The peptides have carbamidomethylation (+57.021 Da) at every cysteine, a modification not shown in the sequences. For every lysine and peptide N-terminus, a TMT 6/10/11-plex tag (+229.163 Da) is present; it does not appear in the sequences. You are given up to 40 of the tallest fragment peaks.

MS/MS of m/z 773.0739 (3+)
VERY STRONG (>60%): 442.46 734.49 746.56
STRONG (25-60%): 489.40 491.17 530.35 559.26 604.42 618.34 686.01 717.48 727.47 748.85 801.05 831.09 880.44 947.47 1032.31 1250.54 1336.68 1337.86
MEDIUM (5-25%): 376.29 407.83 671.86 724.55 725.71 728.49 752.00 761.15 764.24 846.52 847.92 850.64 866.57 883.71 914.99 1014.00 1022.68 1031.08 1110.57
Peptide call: SLEVRS(+79.97)PEYTEVELK
Estimated confidence: 98%
PTMs: phosphorylation on S6
Molecular formula: C94[13C]8H168N21[15N]2O35P
Calculated monoisotopic mass: 2316.2020 Da
Mass error: -0.9 ppm
Intensity explained: 54%
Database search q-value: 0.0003
Protein's organism: Homo sapiens
Measured neutral mass: 2316.200 Da
Ions assigned:
m/z 376.29: y1
m/z 407.83: b5²⁺
m/z 442.46: b6-H3PO4²⁺
m/z 489.40: y2
m/z 491.17: b6²⁺ or b7-H3PO4²⁺
m/z 559.26: b3
m/z 604.42: b8²⁺
m/z 618.34: y3
m/z 686.01: b9²⁺
m/z 717.48: y4
m/z 727.47: b10-H2O²⁺
m/z 752.00: b11-H3PO4²⁺
m/z 801.05: b11²⁺
m/z 846.52: y5
m/z 850.64: b12²⁺
m/z 880.44: y12²⁺
m/z 914.99: b13²⁺
m/z 947.47: y6
m/z 1110.57: y7
m/z 1336.68: y9
m/z 1337.86: y9 13C

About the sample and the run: Organism of origin: Homo sapiens. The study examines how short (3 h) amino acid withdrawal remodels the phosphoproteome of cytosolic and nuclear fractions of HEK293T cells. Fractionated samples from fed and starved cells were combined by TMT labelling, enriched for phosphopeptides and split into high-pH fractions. Sample details: strain: HEK293T; material: cells; extract: phosphopeptide enrichment (Fe-NTA); fraction: 5. Proteins were cut into peptides with trypsin. MS instrument: Orbitrap Fusion Lumos | fragmentation: CID. The fragment scans are low resolution (about ±0.5 m/z).